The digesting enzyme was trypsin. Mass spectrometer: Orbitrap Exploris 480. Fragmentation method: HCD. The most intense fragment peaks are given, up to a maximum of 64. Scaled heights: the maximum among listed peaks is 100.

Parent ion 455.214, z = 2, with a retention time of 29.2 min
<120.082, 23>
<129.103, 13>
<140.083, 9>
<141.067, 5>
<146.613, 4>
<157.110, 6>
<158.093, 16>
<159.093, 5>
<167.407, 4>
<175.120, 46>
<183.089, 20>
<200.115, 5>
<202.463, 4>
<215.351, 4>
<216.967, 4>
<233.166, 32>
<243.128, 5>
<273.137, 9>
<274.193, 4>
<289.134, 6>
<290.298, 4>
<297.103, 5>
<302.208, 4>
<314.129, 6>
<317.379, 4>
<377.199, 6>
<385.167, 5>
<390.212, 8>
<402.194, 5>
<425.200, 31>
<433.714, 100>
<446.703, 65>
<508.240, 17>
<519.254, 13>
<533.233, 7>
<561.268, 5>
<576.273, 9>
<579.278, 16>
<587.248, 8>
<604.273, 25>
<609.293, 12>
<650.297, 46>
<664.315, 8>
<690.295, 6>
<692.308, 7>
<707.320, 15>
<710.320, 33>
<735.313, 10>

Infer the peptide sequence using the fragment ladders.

Converting the precursor at m/z 455.214 (2+) to neutral mass gives 908.413 Da.

y ladder, read from the C-terminal end, beginning with water plus a proton (19.018):
y1 175.120: +156.102 = R
y3 377.199: +202.079 = maybe A + M, or T + T; order not shown
y4 508.240: +131.041 = M
y5 579.278: +71.038 = A
y6 710.320: +131.042 = M
Delta mass, final y ion to intact peptide (MH+): 199.10 = maybe A + Q; order not shown

The b series is read from the N-terminus and starts from a proton (1.007):
b 200.115: +199.108 = maybe A + Q; order not shown
b 402.194: +202.079 = maybe A + M, or T + T; order not shown
b 533.233: +131.039 = M
b 604.273: +71.040 = A
b 735.313: +131.040 = M
Step from the final b ion to the whole peptide (MH+ - H2O): 156.10 = R

Reading, N- to C-terminus: [gap 199.108]MAMAMR (unresolved stretches are given as masses).

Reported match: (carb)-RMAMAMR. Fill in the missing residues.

199.108 = (carb)-R (calculated 199.107)
Its calculated mass is 908.414 Da, and the precursor gives 908.413.

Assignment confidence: 90%
Fragment ions:
| m/z | ion |
|---|---|
| 446.703 | p-NH3^2 |
| 175.120 | y1 |
| 710.320 | y6 |
| 604.273 | b5 |
| 508.240 | y4 |
| 579.278 | y5 |
| 158.093 | y1-NH3 |
| 707.320 | a6 |
| 735.313 | b6 |
| 587.248 | b5-NH3 |
| 533.233 | b4 |
| 377.199 | y3 |
| 289.134 | y2-NH3 |
| 157.110 | y1-H2O |
| 314.129 | b2-NH3 |
| 200.115 | b1 |
| 385.167 | b3-NH3 |
| 402.194 | b3 |